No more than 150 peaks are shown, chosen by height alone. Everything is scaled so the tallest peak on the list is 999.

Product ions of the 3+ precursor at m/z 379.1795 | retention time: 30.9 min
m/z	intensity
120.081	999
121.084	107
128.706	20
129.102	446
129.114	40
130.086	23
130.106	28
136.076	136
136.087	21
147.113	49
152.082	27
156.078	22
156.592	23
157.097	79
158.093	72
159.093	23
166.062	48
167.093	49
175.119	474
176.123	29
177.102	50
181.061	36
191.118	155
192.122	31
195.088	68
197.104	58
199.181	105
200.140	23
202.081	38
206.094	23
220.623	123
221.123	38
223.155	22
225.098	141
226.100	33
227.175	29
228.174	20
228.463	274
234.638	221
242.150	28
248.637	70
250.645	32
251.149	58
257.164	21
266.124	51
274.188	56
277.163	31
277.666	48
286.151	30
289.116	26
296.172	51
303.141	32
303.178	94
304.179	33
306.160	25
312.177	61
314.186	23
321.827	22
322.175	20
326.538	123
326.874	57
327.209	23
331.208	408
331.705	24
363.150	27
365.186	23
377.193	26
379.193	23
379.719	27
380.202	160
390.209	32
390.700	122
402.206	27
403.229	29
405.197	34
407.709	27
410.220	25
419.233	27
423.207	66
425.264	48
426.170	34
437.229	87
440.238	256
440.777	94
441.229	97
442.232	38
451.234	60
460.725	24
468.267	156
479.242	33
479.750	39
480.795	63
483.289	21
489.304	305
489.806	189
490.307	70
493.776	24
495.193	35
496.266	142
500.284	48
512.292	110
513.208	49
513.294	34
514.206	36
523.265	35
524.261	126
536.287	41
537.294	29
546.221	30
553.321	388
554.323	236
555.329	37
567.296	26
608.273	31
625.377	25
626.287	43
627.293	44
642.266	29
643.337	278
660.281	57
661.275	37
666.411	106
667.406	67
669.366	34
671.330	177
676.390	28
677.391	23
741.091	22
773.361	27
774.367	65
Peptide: M(+15.99)SM(+15.99)EISIHR
Conf.: fairly high
Precursor error: +0.4 ppm
Share of listed intensity explained: 10%
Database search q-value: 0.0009
From protein: Serine/threonine-protein kinase PLK1 (PLK1, P53350)
Residues: 98-106
Protein's organism: Homo sapiens
Peak assignments:
* 129.114 = imm(R)
* 156.592 = y2++
* 158.093 = y1-NH3+
* 175.119 = y1+
* 176.123 = y1+ isotope
* 312.177 = y2+
* 419.233 = y7-CH4SO++
* 425.264 = y3+
* 451.234 = y7++
* 512.292 = y4+
* 513.294 = y4+ isotope
* 625.377 = y5+

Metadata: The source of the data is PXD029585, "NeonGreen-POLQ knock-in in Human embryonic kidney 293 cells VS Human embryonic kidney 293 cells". The sample comes from Homo sapiens. Recorded for this sample: strain: HEK-293T; material: nuclear extract; extract: mNeonGreen-Trap immunoprecipitation. The protease here was trypsin. Note that the data were acquired on Orbitrap Exploris 480 with HCD fragmentation.